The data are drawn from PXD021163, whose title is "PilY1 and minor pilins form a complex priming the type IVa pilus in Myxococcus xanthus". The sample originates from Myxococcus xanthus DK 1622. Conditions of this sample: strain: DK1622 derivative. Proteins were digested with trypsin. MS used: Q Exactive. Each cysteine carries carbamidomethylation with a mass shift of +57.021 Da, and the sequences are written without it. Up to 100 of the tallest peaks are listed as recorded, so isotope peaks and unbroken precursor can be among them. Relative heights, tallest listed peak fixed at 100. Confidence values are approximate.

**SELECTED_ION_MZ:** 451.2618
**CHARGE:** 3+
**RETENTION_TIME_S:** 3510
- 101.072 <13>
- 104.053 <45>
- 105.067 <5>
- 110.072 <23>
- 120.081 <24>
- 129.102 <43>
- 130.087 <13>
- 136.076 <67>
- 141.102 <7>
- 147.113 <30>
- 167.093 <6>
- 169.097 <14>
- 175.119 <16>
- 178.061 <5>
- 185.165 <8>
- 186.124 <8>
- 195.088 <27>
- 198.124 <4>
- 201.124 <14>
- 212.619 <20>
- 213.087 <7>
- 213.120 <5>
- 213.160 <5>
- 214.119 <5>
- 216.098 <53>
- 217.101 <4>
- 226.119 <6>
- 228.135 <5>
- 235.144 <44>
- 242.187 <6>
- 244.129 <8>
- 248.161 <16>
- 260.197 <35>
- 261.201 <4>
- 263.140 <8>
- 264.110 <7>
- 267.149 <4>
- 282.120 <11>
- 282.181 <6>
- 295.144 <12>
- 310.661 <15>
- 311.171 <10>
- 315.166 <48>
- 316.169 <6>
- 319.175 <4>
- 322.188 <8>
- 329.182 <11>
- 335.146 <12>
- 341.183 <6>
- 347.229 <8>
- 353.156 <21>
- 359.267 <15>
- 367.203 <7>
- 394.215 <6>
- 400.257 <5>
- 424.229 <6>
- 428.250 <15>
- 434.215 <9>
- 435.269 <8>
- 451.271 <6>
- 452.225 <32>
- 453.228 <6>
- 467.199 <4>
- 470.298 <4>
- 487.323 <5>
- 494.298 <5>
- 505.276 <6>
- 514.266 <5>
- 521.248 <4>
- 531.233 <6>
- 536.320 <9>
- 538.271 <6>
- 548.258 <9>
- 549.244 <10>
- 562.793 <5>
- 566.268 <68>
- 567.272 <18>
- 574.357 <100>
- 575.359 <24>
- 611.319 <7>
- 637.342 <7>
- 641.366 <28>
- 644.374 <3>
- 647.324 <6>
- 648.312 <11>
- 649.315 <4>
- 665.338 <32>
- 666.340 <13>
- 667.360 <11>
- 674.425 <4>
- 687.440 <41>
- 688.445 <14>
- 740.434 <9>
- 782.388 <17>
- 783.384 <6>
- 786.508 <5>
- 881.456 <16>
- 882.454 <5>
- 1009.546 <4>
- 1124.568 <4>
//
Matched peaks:
147.11: y(1) +K
260.20: y(2) +L
359.27: y(3) +V
487.32: y(4) +Q
574.36: y(5) +S
687.44: y(6) +I
786.51: y(7) +V
195.09: b(2) +GH
282.12: b(3) +S
353.16: b(4) +A
566.27: b(6) +VN
665.34: b(7) +V
129.10: y(1)-H2O
130.09: y(1)-NH3
242.19: y(2)-H2O
470.30: y(4)-NH3
264.11: b(3)-H2O
335.15: b(4)-H2O
434.22: b(5)-H2O
548.26: b(6)-H2O
549.24: b(6)-NH3
647.32: b(7)-H2O
648.31: b(7)-NH3
424.23: b(9)-H2O(2+)
167.09: a(2)
538.27: a(6)
637.34: a(7)
311.17: ISQ-H2O internal
315.17: SQV internal
329.18: ISQ internal
428.25: VISQ internal
101.07: immonium Q
110.07: immonium H
261.20: y(2) iso1
316.17: SQV internal iso1
567.27: b(6) iso1
575.36: y(5) iso1
649.32: b(7)-NH3 iso1
666.34: b(7) iso1
688.45: y(6) iso1
Best candidate: GHSAVNVISQVLK
Assignment confidence: 0.99
Other possibilities: nothing close
Monoisotopic mass: 1350.7619 Da
Matched intensity: 52%
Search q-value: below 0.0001
Source protein: Uncharacterized protein (MXAN_1365, Q1DCK1)
Taxon: Myxococcus xanthus
Precursor neutral mass: 1350.764 Da
Order not fixed by the main ion series: G1-H2, V5-N6
Looks chimeric with: MPDKVDMTIFR [z=3] - y(1) 175.12, y(2) 322.19, y(3) 435.27, y(4) 536.32, y(5) 667.36, y(6) 782.39, y(7) 881.46, y(8) 1009.55